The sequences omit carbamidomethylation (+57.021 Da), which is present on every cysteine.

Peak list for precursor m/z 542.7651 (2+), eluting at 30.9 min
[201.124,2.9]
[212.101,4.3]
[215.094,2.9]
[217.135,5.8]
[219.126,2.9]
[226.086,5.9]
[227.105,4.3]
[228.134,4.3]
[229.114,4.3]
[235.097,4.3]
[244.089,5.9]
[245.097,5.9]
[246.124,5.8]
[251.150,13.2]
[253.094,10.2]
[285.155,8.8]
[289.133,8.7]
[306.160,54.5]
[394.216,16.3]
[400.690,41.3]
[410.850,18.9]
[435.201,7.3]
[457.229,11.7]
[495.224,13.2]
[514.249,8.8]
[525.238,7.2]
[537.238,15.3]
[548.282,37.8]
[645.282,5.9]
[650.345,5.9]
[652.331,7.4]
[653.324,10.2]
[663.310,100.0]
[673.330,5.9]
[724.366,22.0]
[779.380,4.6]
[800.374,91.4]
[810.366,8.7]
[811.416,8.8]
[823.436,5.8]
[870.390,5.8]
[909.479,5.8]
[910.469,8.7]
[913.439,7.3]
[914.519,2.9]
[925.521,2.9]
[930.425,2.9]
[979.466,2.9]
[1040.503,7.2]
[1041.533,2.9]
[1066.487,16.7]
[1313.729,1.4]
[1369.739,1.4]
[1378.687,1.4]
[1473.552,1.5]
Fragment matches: int(NL) 228.134, int(LH) 251.150, int(HD) 253.094, b3 285.155, y2-NH3 289.133, y2 306.160, y6++ 400.690, y3 435.201, y7++ 457.229, y8++ 514.249, b5 537.238, y4 548.282, y5 663.310, b7 779.380, y6 800.374, y7 913.439
Plausible peptides:
1. GNLHDIEMR, probability 0.99
Mods: none | Theoretical neutral mass: 1083.5131 Da | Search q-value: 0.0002 | Order not fixed by the main ion series: M8-R9

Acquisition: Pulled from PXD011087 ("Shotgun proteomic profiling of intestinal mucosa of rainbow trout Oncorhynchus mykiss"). This sample is of Oncorhynchus mykiss origin. The sample: material: posterior intestinal mucosa; treatment: Yersinia ruckeri biotype 2 (A7959-11) bath exposure; time: 3 days post exposure; extract: FASP tryptic digest. Digestion protease: trypsin. MS used: TripleTOF 5600.